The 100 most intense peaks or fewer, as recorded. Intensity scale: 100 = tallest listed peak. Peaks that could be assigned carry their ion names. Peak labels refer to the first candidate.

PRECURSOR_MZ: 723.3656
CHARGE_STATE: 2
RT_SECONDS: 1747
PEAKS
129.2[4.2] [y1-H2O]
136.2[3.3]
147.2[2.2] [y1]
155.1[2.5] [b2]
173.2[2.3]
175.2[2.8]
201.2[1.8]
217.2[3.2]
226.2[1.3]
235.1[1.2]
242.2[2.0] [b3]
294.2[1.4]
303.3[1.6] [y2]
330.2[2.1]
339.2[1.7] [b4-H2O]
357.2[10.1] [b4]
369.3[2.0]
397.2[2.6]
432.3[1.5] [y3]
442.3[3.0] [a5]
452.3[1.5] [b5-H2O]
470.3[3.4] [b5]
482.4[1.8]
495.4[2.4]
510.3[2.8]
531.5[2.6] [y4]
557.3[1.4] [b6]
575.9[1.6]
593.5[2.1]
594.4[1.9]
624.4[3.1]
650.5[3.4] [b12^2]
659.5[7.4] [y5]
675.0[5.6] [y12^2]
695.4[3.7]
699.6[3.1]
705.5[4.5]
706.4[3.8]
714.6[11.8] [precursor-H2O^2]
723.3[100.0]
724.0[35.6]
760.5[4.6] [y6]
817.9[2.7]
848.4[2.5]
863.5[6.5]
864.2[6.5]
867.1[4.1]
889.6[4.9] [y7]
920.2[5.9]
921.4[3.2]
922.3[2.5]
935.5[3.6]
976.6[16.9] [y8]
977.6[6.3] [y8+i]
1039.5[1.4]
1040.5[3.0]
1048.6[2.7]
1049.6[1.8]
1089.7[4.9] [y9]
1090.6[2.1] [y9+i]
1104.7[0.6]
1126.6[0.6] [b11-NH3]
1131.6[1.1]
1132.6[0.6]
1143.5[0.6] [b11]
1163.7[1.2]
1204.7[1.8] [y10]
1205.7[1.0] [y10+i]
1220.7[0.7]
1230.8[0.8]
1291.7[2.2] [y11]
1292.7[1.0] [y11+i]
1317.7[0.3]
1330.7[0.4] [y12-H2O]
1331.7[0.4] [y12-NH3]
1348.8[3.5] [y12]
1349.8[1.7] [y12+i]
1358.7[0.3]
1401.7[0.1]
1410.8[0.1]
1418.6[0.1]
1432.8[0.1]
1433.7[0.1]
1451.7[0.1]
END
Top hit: PGSDISETQVERK (prob. 99%)
Modifications: none | Molecular formula: C59H100N18O24 | Precursor error: +0.6 ppm | Explained intensity: 33% | Bonds covered: 12 of 12 | Neutral mass: 1444.717 Da | Cleavage: one end was not made by the enzyme

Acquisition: Species sampled: Homo sapiens. Recorded for this sample: strain: HEK293T; material: cells; extract: GFP-Trap immunoprecipitate, on-bead tryptic digest. Peptides were produced with trypsin as the protease. For these measurements the instrument was Orbitrap Fusion and fragmentation was done by HCD. Fragment m/z values are accurate only to about 0.5.